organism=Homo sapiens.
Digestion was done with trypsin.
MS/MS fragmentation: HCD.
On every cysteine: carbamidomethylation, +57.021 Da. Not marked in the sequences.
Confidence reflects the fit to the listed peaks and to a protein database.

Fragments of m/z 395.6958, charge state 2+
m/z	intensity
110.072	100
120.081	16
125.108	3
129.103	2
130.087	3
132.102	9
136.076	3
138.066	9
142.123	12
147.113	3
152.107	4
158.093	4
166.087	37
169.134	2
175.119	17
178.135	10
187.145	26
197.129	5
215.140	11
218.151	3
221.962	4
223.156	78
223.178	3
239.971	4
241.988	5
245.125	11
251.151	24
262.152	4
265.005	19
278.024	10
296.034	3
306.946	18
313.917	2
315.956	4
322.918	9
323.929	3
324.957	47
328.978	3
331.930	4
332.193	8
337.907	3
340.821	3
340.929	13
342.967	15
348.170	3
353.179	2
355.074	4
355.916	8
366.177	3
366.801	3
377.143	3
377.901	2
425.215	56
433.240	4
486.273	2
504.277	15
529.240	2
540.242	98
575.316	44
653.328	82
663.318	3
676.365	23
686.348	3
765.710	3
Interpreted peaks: 175.119 is y1; 262.152 is y2; 425.215 is y3; 540.242 is y4; 653.328 is y5; 251.151 is b2; 366.177 is b3; 529.240 is b4; 158.093 is y1-NH3; 245.125 is y2-NH3; 348.170 is b3-H2O; 223.156 is a2; 110.072 is imm. H; 136.076 is imm. Y
Hits:
- HIDYSR, secure
Molecular formula: C34H51N11O11; Share of listed intensity explained: 52%; From protein: Interleukin-12 receptor subunit beta-2 (IL12RB2, Q99665); Species: Homo sapiens; Residues whose order the peaks leave open: none